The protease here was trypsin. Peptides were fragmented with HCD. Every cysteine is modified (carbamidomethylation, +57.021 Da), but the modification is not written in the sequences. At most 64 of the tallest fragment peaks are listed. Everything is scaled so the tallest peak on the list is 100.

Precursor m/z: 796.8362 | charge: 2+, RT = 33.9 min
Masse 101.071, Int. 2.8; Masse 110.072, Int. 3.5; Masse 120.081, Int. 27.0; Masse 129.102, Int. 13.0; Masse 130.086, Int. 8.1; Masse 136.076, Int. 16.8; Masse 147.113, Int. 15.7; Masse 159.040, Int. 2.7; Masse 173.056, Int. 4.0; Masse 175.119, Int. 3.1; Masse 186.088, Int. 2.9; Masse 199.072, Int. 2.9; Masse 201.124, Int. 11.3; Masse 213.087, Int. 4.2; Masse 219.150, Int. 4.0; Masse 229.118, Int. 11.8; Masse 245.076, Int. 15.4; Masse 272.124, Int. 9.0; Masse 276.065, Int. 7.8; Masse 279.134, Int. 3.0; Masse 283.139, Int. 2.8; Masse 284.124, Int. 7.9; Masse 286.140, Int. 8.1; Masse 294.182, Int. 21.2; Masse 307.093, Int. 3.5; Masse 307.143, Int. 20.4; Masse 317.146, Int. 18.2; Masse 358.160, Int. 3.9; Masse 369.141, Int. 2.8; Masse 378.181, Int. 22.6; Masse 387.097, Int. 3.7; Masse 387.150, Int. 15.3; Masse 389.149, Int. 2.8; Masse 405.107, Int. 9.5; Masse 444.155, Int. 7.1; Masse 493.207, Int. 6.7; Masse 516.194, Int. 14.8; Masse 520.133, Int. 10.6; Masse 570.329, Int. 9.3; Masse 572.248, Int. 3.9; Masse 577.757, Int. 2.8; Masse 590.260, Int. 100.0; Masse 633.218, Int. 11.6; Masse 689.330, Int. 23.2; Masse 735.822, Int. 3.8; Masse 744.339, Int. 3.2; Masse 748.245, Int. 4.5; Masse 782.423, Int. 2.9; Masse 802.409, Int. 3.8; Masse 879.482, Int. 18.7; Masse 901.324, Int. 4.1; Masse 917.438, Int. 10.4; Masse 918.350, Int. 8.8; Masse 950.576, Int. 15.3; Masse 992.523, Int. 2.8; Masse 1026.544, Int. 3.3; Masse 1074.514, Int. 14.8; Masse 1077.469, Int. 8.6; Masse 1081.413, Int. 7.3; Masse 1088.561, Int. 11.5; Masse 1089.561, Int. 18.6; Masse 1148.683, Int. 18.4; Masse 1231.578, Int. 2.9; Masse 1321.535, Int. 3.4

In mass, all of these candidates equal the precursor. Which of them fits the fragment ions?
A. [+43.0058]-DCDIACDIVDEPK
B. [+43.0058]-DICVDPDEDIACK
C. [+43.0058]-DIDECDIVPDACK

Option C, [+43.0058]-DIDECDIVPDACK.

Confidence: 90%
Annotated peaks:
ion	m/z
y1-H2O+	129.102
y1-NH3+	130.086
y1+	147.113
b1+	159.040
int(ID-CO)	201.124
int(PD)	213.087
int(ID)	229.118
int(DE)	245.076
b2+	272.124
int(CD)	276.065
int(PDA)	284.124
y2+	307.143
int(IDE)	358.160
b3-H2O+	369.141
y3+	378.181
int(DEC-H2O)	387.097
b3+	387.150
int(CDI)	389.149
int(DEC)	405.107
int(PDAC)	444.155
y4+	493.207
b4+	516.194
int(DECD)	520.133
y5-H2O+	572.248
y5+	590.260
y6+	689.330
y7+	802.409
y8+	917.438
y9+	1077.469
y11+	1321.535